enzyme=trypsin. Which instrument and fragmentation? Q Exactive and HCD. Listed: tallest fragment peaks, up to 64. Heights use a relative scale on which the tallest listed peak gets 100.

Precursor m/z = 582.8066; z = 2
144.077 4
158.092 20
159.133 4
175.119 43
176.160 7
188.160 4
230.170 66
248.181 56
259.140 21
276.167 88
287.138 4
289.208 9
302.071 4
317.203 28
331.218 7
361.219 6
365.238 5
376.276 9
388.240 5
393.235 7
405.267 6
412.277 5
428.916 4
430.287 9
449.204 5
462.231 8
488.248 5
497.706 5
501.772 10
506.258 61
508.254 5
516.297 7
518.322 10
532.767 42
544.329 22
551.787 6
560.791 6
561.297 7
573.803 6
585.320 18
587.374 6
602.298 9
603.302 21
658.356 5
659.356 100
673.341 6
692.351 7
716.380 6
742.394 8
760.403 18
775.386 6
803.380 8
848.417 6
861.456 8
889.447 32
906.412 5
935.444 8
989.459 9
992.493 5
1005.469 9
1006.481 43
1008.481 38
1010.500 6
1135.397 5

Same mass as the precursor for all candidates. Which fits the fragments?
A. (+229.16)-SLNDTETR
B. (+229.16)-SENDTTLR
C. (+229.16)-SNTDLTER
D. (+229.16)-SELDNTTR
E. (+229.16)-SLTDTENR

Choose A, (+229.16)-SLNDTETR. The b and y ions that match come to 10 for A, 3 for B, 5 for C, 5 for D and 4 for E.

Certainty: near certain, 99%
Peak assignments:
- 158.09: y1-NH3
- 175.12: y1
- 230.17: whole tag
- 259.14: y2-NH3
- 276.17: y2
- 289.21: a1
- 317.20: b1
- 412.28: b2-H2O
- 430.29: b2
- 488.25: y4-H2O
- 506.26: y4
- 544.33: b3
- 573.80: prec-H2O++
- 659.36: b4
- 742.39: b5-H2O
- 760.40: b5
- 848.42: y7
- 861.46: a6
- 889.45: b6